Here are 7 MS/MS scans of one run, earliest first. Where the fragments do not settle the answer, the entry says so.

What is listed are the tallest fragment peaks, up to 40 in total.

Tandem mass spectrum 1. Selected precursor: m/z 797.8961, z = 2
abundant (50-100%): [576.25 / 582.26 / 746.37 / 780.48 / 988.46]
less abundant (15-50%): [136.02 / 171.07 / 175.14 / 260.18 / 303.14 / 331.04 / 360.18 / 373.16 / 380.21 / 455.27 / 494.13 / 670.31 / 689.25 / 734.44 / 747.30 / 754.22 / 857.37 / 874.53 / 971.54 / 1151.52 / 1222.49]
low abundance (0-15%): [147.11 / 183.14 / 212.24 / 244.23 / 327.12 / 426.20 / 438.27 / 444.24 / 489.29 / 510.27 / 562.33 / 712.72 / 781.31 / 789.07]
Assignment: IGSDAYNQGLSEK[Carbamidomethyl]R
Assignment confidence: 0.70
Next best: another sequence or form - 0.30
Peak annotations: 175.14 [y1], 360.18 [y2], 489.29 [y3], 576.25 [y4], 689.25 [y5], 746.37 [y6], 874.53 [y7], 988.46 [y8], 1151.52 [y9], 1222.49 [y10], 712.72 [y12^2], 171.07 [b2], 373.16 [b4], 444.24 [b5], 857.37 [y7-NH3], 426.20 [b5-H2O], 789.07 [precursor-H2O^2], 136.02 [immonium Y], 747.30 [y6 M+1]

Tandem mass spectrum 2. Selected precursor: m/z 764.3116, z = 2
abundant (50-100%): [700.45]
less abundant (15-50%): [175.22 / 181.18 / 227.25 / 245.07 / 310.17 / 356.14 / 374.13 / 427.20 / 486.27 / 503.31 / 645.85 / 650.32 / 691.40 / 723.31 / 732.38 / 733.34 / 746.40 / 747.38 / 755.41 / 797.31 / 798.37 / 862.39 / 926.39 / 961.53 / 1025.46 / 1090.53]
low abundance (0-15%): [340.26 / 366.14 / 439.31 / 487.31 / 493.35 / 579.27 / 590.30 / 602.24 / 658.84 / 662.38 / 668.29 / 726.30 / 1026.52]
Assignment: M[Oxidation]PEEVEAMEM[Dioxidation]QR
Assignment confidence: 0.45
Next best: M[Oxidation]PEEVEAM[Dioxidation]EMQR - 0.40
Peak annotations, taking the likeliest candidate: 175.22 [y1], 726.30 [y5], 797.31 [y6], 926.39 [y7], 1025.46 [y8], 245.07 [b2], 374.13 [b3], 503.31 [b4], 602.24 [b5], 227.25 [b2-H2O], 356.14 [b3-H2O], 755.41 [precursor-H2O^2], 798.37 [y6 M+1], 1026.52 [y8 M+1]

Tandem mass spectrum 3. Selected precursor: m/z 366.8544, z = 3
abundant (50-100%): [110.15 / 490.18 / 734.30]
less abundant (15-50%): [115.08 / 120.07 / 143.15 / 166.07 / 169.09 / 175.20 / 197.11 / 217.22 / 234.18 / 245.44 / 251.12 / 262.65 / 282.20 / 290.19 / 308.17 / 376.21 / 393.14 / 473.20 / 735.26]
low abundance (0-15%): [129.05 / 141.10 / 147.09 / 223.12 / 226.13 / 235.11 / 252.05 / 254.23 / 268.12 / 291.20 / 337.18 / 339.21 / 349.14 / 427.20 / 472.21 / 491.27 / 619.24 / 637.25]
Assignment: GGLHPFPW[Dioxidation]R
Assignment confidence: 0.85
Next best: another sequence or form - 0.15
Elemental formula: C52H71N15O12
Share of listed intensity explained: 52%
Bonds covered: 6 of 8
Order taken from the database: L3-H4
Peak annotations: 175.20 [y1], 393.14 [y2], 197.11 [y2^2], 490.18 [y3], 637.25 [y4], 734.30 [y5], 115.08 [b2], 472.21 [y3-H2O], 473.20 [y3-NH3], 110.15 [immonium H], 120.07 [immonium F], 491.27 [y3 M+1], 735.26 [y5 M+1]

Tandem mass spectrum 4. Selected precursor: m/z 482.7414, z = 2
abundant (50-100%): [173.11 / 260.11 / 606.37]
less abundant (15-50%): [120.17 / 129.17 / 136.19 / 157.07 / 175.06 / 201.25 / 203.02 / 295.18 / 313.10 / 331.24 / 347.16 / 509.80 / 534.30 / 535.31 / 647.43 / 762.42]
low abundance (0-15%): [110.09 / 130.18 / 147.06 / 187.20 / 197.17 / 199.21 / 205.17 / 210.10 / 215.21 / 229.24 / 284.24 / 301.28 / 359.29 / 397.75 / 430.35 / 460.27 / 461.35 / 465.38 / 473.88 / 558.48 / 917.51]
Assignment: SDGVAGW[Dioxidation]IK
Assignment confidence: 0.85
Next best: another sequence or form - 0.15
Elemental formula: C42H65N11O15
Share of listed intensity explained: 44%
Bonds covered: 5 of 8
Order taken from the database: S1-D2, G6-I8
Peak annotations: 147.06 [y1], 535.31 [y4], 606.37 [y5], 762.42 [y7], 203.02 [b2], 260.11 [b3], 359.29 [b4], 129.17 [y1-H2O], 460.27 [y3-H2O], 461.35 [y3-NH3], 175.06 [a2], 430.35 [b5 or y8-H2O^2], 473.88 [precursor-H2O^2]

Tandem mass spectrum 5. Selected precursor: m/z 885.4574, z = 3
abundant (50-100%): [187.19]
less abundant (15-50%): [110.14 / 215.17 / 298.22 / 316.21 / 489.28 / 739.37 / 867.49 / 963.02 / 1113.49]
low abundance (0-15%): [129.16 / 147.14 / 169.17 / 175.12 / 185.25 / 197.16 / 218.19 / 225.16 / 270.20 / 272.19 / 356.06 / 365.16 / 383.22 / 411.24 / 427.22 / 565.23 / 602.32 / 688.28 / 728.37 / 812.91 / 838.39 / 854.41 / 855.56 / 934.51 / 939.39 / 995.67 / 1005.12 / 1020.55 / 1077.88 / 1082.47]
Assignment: TLTIADN[Deamidated]GVGMNRDEVIDHLGTIAK
Assignment confidence: 0.95
Next best: none
Elemental formula: C112H188N32O40S
Share of listed intensity explained: 68%
Bonds covered: 13 of 24
Order taken from the database: T1-L2, V9-I17, G21-I23
Peak annotations: 147.14 [y1], 218.19 [y2], 489.28 [y5], 602.32 [y6], 739.37 [y7], 854.41 [y8], 934.51 [y17^2], 963.02 [y18^2], 1020.55 [y19^2], 1077.88 [y20^2], 1113.49 [y21^2], 215.17 [b2], 316.21 [b3], 129.16 [y1-H2O], 197.16 [b2-H2O], 298.22 [b3-H2O], 411.24 [b4-H2O], 187.19 [a2], 110.14 [immonium H]

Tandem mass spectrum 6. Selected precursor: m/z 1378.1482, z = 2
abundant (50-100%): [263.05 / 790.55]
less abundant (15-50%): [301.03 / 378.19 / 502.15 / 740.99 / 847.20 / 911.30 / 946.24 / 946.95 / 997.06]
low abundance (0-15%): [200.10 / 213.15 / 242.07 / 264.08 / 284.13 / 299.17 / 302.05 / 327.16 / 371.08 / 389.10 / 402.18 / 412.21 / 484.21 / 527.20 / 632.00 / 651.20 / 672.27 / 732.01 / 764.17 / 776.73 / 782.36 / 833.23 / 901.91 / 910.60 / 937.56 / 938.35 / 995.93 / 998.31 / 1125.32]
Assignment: YHTDDNNHQGALNVIQAVLDGTDPF as its M+1 isotope
Assignment confidence: 0.98
Next best: none
Elemental formula: C119H176N34O42
Share of listed intensity explained: 45%
Bonds covered: 11 of 24
Order taken from the database: Y1-H2, N6-H8, G10-N13, I15-V18, D20-T22, P24-F25
Peak annotations: 263.05 [y2], 378.19 [y3], 651.20 [y6], 764.17 [y7], 301.03 [b2], 402.18 [b3], 632.00 [b5], 997.06 [b8], 1125.32 [b9], 740.99 [b13^2], 790.55 [b14^2]

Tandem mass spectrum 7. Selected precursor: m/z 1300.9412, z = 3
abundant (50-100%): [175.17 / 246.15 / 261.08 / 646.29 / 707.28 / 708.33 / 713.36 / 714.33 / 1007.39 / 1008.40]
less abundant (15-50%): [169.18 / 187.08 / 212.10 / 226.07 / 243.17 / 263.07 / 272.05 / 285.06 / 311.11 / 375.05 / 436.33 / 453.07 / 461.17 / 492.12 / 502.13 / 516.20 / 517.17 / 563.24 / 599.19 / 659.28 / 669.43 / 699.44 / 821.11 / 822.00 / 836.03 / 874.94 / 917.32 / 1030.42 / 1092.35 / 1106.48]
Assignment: LM[Oxidation]PNVAAFNSDNPANPYMEGEVNLGMVWNGSAFVAR as its M+2 isotope
Assignment confidence: 0.60
Next best: LM[Oxidation]PNVAAFNSDN[Deamidated]PANPYMEGEVNLGMVWNGSAFVAR as its M+1 isotope - 0.05; LM[Oxidation]PNVAAFN[Deamidated]SDNPANPYMEGEVNLGMVWNGSAFVAR as its M+1 isotope - 0.05; LM[Oxidation]PN[Deamidated]VAAFNSDNPANPYMEGEVNLGMVWNGSAFVAR as its M+1 isotope - 0.05; another sequence or form - 0.25
Peak annotations, taking the likeliest candidate: 175.17 [y1], 246.15 [y2], 492.12 [y4], 563.24 [y5], 707.28 [y7], 1007.39 [y9], 1106.48 [y10], 261.08 [b2], 713.36 [b7], 1008.40 [y9 M+1]

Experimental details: Material from Salmonella phage SPN3US was analysed. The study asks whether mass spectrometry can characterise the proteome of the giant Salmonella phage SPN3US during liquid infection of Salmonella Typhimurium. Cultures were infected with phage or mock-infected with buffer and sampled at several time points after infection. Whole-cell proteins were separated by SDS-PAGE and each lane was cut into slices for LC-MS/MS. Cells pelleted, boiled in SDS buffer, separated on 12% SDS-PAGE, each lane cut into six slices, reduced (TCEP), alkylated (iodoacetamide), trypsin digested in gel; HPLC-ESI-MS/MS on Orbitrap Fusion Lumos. Sample details: material: cells; medium: M9CA medium with glucose. Proteins were cut into peptides with trypsin. Acquisition instrument: Orbitrap Fusion Lumos. MS2 resolution: low (0.5 m/z tolerance).